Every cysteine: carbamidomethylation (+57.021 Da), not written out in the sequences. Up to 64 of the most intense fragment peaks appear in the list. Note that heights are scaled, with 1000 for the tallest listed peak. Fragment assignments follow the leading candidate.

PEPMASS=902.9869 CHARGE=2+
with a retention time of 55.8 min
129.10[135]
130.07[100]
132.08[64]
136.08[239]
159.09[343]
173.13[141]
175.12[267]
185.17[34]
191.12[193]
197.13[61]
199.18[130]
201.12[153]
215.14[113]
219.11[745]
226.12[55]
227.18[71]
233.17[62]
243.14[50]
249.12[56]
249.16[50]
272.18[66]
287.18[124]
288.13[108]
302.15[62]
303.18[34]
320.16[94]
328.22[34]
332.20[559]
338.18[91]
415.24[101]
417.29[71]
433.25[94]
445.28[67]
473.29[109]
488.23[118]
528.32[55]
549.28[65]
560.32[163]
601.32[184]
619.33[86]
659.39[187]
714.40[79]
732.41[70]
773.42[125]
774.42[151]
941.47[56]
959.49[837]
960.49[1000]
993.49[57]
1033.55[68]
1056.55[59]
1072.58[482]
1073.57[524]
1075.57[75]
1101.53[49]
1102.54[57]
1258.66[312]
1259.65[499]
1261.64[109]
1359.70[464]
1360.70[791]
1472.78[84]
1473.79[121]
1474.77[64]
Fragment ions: 175.12 [y1], 303.18 [y2], 473.29 [y4], 560.32 [y5], 659.39 [y6], 774.42 [y7], 960.49 [y9], 1073.57 [y10], 1259.65 [y11], 1360.70 [y12], 1473.79 [y13], 219.11 [b2], 332.20 [b3], 445.28 [b4], 732.41 [b6], 1056.55 [y10-NH3], 528.32 [b5-H2O], 714.40 [b6-H2O], 191.12 [a2], 417.29 [a4], 197.13 [IT-H2O internal], 199.18 [LI-CO internal], 215.14 [IT internal], 227.18 [LI internal], 288.13 [TW internal], 328.22 [LIT internal], 159.09 [Imm-W]
Candidates:
1. FALITWIGEN(deam)VSGLQR [90%]
PTMs: deamidation on N10 | Molecular formula: C83H129N21O24 | Theoretical neutral mass: 1803.9519 Da | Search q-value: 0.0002 | Source protein: Coactosin-like protein (COTL1, Q14019) | Species: Homo sapiens | Stretches of unproven order: F1-A2, G8-E9, G13-L14

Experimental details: The specimen is from Homo sapiens. Lens regions homogenized and split into water-soluble, urea-soluble and urea-insoluble fractions; reduced, alkylated, trypsin-digested, STAGE-tip cleaned; nanoLC C18 90-min gradient, Q Exactive Plus, data-dependent HCD MS/MS. Proteolysis: trypsin. Ion dissociation was performed by HCD.